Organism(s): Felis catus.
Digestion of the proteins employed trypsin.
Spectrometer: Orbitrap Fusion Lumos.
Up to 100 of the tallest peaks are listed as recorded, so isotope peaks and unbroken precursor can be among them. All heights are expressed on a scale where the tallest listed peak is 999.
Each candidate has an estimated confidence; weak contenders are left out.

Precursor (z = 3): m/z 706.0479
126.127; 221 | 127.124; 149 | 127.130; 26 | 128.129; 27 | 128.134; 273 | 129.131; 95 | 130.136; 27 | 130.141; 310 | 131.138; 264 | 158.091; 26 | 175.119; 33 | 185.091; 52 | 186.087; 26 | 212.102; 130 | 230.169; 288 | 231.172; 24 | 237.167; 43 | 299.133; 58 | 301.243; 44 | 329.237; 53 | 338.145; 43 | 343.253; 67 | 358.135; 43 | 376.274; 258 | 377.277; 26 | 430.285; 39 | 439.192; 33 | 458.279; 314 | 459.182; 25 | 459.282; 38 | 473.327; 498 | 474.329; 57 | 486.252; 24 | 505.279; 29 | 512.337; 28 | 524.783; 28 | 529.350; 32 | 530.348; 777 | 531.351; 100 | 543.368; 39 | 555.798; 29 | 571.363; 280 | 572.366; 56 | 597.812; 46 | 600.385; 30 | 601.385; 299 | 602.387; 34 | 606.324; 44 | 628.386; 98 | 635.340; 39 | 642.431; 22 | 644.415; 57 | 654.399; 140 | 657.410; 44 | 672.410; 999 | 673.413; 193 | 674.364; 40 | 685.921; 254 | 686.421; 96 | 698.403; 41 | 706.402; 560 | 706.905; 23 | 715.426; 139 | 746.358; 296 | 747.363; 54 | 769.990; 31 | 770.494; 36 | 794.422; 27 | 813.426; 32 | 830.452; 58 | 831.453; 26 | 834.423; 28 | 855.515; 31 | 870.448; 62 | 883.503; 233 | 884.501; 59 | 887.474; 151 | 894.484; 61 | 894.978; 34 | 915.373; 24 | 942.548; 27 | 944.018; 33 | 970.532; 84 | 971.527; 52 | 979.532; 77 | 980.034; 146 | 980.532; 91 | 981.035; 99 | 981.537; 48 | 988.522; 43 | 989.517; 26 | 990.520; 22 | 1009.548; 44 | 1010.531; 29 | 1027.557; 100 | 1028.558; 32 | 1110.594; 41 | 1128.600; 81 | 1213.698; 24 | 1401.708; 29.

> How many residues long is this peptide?
It contains 17 residues.

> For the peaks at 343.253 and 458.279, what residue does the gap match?
Peak-to-peak difference 115.026; matches aspartate (D), residue mass 115.027.

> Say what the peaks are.
y1 +K[TMT6plex]: 376.274
y2 +P: 473.327
y2++: 237.167
y3 +G: 530.348
y4 +A: 601.385
y5 +N: 715.426
y6 +N[Deamidated]: 830.452
y7 +G: 887.474
y8 +T: 988.522
b1 +[TMT6plex]-L: 343.253
b2 +D: 458.279
b3 +I: 571.363
b4 +T: 672.410
b6 +PN: 883.503
b7 +S: 970.532
b8 +G: 1027.557
b9 +T: 1128.600
b12 +TGN[Deamidated]: 1401.708
y3-H2O: 512.337
y5-NH3: 698.403
y6-NH3: 813.426
y7-NH3: 870.448
y8-NH3++: 486.252
b4-H2O: 654.399
b8-H2O: 1009.548
b8-NH3: 1010.531
b9-H2O: 1110.594
a2: 430.285
a3: 543.368
a4: 644.415
a6: 855.515
a7: 942.548
internal NA-CO: 158.091
internal NA: 186.087
internal PN: 212.102
internal PNS: 299.133
internal GN[Deamidated]NA: 358.135
intact tag: 230.169
reporter ion: 126.127
reporter ion: 127.124
reporter ion: 127.130
reporter ion: 128.129
reporter ion: 128.134
reporter ion: 129.131
reporter ion: 130.136
reporter ion: 130.141
reporter ion: 131.138
intact tag iso1: 231.172
y1 iso1: 377.277
b2 iso1: 459.282
y2 iso1: 474.329
y3 iso1: 531.351
b3 iso1: 572.366
y4 iso1: 602.387
b4 iso1: 673.413
y6 iso1: 831.453
b6 iso1: 884.501
y8 iso1: 989.517
y8 iso2: 990.520
b8 iso1: 1028.558

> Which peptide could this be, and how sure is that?
[TMT6plex]-LDITPNSGTTGN[Deamidated]NAGPK[TMT6plex], 0.98

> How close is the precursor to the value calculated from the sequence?
Error +0.2 ppm vs. calculated m/z 706.0477.

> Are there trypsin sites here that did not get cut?
Zero.

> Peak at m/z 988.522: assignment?
m/z 988.522: y8, the last 8 residues (TGNNAGPK), charge 1+.

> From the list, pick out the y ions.
y1, y2, y3, y4, y5, y6, y7 and y8.